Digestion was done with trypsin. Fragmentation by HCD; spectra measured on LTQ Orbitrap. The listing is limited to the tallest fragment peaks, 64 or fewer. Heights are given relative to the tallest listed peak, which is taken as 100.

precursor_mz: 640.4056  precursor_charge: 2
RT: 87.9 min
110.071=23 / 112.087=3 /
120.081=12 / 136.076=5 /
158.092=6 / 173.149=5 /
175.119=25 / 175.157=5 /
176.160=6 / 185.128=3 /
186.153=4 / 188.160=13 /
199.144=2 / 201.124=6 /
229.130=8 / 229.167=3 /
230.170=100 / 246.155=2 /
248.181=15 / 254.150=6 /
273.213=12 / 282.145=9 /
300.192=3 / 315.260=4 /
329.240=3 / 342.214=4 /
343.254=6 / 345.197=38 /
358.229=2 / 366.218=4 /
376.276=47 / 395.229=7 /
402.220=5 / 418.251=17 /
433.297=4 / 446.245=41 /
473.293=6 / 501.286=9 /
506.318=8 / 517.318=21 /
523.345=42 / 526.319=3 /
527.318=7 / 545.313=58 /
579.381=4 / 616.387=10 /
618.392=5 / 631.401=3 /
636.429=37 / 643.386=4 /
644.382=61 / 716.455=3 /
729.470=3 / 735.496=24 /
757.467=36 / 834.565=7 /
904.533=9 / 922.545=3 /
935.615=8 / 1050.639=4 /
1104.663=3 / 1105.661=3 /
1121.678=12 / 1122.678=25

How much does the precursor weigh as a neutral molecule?
That works out to 1278.797 Da: (m/z − 1.00728) × 2.

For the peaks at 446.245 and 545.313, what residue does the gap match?
Delta = 99.068; match: valine (V) (residue mass 99.068).

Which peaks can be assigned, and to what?
y(1) 376.276
y(2) 523.345
y(3) 636.429
y(4) 735.496
y(5) 834.565
y(6) 935.615
b(1) 345.197
b(2) 446.245
b(3) 545.313
b(4) 644.382
b(5) 757.467
b(6) 904.533
y(2)-NH3 506.318
a(2) 418.251
a(3) 517.318
a(4) 616.387
a(5) 729.470
p-H2O^2+ 631.401
int VV 199.144
int TV 201.124
int TVV 300.192
imm F 120.081
intact tag 230.170

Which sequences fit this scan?
[+229.1629]-DTVVLFK[+229.1629] - confident

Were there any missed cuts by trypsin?
None were missed.

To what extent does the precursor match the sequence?
The computed m/z is 640.4049; the error is therefore +1.0 ppm.